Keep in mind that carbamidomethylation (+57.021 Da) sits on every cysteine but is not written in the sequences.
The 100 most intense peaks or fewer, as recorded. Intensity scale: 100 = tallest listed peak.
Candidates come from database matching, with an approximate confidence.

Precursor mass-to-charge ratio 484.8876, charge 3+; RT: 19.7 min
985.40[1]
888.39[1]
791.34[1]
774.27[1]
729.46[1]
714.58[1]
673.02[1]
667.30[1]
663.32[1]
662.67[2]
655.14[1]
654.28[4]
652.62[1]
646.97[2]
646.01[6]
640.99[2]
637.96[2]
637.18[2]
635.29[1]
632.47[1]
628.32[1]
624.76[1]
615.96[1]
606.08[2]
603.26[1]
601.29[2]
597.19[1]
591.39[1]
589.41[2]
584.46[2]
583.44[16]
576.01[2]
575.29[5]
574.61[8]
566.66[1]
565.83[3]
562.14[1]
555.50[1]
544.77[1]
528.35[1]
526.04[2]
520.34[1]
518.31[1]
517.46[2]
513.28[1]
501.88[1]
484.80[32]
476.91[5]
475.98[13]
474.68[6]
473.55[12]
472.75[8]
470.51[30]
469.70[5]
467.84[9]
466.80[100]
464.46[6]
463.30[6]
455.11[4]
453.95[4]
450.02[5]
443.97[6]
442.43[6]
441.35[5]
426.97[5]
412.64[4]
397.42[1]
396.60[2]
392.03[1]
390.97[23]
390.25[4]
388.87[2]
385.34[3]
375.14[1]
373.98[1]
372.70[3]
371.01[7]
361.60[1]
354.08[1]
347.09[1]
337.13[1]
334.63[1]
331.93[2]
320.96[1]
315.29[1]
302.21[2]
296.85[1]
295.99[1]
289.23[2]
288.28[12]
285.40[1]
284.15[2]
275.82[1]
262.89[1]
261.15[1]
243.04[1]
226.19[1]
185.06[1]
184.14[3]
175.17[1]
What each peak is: -
First choice: unidentified

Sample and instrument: The sample analysed here came from Homo sapiens. Sample details: strain: HEK293T; material: stress granule cores (cells); genotype: Halo-FLAG-G3BP1 expression; treatment: sodium arsenite stress then recovery, VL1 UV crosslinking; dose: 300 µM arsenite, 30 min; extract: anti-FLAG immunoprecipitation of G3BP1-proximal proteins. Digestion protease: trypsin. Data were collected with CID fragmentation on LTQ Orbitrap. Fragment tolerance: 0.5 m/z.